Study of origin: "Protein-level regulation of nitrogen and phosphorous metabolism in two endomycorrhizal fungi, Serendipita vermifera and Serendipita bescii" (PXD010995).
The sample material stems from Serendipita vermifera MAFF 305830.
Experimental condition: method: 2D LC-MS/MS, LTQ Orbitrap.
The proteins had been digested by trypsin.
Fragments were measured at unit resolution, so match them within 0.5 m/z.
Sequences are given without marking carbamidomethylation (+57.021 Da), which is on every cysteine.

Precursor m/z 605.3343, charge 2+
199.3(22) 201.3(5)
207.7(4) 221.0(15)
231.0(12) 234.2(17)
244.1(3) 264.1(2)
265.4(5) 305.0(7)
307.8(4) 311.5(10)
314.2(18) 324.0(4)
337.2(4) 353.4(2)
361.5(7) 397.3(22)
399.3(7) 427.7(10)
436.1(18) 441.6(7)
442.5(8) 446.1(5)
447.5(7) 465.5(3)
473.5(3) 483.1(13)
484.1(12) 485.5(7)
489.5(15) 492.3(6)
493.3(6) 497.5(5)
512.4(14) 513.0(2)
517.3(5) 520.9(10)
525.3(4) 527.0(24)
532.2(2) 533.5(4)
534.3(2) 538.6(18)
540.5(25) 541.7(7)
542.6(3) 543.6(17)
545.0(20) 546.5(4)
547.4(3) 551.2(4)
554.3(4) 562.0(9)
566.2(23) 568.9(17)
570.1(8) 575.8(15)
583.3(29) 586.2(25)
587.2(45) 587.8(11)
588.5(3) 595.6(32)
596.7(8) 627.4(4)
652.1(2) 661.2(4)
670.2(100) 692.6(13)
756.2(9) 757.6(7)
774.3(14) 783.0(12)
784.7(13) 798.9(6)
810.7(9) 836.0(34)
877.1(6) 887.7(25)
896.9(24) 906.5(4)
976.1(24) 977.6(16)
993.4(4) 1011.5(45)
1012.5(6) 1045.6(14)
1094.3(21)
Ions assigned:
234.2 → y2 +SK
305.0 → y3 +A
436.1 → y4 +M
583.3 → y5 +F
670.2 → y6 +S
1011.5 → y9 +DLI
199.3 → b2 +VV
314.2 → b3 +D
540.5 → b5 +LI
627.4 → b6 +S
774.3 → b7 +F
566.2 → y5-NH3
993.4 → y9-H2O
1045.6 → b10-H2O
399.3 → a4
541.7 → b5+i
1012.5 → y9+i
Match: VVDLISFMASK [99%]
Modified residues: none
Molecular formula: C55H92N12O16S
Theoretical neutral mass: 1208.6475 Da
Error: +5.4 ppm
Bond coverage: 7 of 10
Residues whose order the peaks leave open: S10-K11